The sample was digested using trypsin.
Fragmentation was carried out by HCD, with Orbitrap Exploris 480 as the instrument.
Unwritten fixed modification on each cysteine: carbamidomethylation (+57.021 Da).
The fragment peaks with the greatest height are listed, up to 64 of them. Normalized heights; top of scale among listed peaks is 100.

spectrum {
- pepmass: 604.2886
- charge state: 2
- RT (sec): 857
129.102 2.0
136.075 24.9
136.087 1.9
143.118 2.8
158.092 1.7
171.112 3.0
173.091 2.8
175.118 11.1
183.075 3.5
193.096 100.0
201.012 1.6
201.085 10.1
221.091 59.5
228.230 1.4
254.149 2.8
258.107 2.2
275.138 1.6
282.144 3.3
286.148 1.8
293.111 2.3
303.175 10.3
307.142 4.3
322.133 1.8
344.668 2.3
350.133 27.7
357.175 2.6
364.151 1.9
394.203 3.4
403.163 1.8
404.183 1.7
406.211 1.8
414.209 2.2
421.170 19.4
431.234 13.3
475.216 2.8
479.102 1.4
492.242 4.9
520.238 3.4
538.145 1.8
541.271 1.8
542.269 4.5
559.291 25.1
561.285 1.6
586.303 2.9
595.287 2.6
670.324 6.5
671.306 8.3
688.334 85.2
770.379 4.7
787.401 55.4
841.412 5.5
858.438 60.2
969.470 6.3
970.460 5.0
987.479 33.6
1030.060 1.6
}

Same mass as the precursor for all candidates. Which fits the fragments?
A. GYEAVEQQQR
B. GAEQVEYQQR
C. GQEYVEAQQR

A
The number of matched b and y ions is 14 for A, 4 for B and 3 for C.

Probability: 99%
Explained peaks: 193.096 a2; 688.334 y5; 858.438 y7; 221.091 b2; 787.401 y6; 987.479 y8; 350.133 b3; 559.291 y4; 136.075 immonium Y; 421.170 b4; 431.234 y3; 175.118 y1; 303.175 y2; 201.085 internal EA; 671.306 y5-NH3; 670.324 y5-H2O; 969.470 y8-H2O; 841.412 y7-NH3; 970.460 y8-NH3; 492.242 a5; 770.379 y6-NH3; 542.269 y4-NH3; 183.075 internal EA-H2O; 520.238 b5; 394.203 y6(2+); 171.112 internal AV; 173.091 internal EA-CO; 143.118 internal AV-CO; 595.287 p-H2O(2+); 357.175 internal VEQ; 344.668 y5(2+); 293.111 internal YE; 258.107 internal EQ; 414.209 y3-NH3; 364.151 internal YEA; 403.163 b4-H2O; 286.148 y2-NH3; 158.092 y1-NH3